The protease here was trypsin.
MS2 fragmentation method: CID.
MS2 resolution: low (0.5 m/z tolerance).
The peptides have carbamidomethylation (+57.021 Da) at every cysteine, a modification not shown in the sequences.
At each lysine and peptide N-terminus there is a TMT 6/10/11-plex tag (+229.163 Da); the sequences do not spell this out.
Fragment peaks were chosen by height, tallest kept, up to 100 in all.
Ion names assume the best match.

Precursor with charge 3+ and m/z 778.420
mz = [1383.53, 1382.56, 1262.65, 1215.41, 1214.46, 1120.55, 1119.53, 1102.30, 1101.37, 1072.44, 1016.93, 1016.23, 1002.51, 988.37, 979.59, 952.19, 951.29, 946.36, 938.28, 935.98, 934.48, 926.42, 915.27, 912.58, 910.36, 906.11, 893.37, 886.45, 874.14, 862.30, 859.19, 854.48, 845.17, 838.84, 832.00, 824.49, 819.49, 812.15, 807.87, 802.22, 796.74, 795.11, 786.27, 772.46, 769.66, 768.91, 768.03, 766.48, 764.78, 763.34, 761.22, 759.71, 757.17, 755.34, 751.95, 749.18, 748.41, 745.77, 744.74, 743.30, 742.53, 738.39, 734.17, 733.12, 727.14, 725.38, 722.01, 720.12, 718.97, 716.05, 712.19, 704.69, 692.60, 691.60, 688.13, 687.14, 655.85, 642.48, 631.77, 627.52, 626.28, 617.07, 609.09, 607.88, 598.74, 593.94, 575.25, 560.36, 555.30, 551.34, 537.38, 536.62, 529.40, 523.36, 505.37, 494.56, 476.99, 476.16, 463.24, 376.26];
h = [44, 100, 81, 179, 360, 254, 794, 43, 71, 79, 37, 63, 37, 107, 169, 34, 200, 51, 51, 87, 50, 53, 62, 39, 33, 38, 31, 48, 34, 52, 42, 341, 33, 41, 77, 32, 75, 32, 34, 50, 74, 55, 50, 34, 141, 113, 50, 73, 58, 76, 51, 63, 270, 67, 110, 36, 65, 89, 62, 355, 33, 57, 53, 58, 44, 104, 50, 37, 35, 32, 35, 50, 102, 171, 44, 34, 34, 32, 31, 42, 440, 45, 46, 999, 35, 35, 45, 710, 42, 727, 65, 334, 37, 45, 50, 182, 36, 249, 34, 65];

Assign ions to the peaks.
| m/z | ion |
|---|---|
| 626.28 | y6 |
| 725.38 | y7 +V |
| 951.29 | y9 +PE |
| 476.16 | y9 2+ |
| 1119.53 | y11 +PA |
| 560.36 | y11 2+ |
| 766.48 | y15 2+ |
| 802.22 | b7 |
| 988.37 | b9 +GE |
| 494.56 | b9 2+ |
| 1101.37 | b10 +L |
| 1214.46 | b11 +L |
| 607.88 | b11 2+ |
| 1382.56 | b13 +PA |
| 691.60 | b13 2+ |
| 551.34 | b10 2+ or y11-H2O 2+ |
| 854.48 | y8 or b16 2+ |
| 1102.30 | b10 M+1 |
| 1120.55 | y11 M+1 |
| 1215.41 | b11 M+1 |
| 1383.53 | b13 M+1 |

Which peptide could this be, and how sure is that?
GSGGAGWGELLPAPEVPGPLSR
Probability correct: 0.99

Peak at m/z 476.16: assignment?
m/z 476.16 = y9 2+; the last 9 residues (PEVPGPLSR), charge 2+.

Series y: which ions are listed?
y6, y7, y9, y11 and y15.

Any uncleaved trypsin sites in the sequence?
Zero.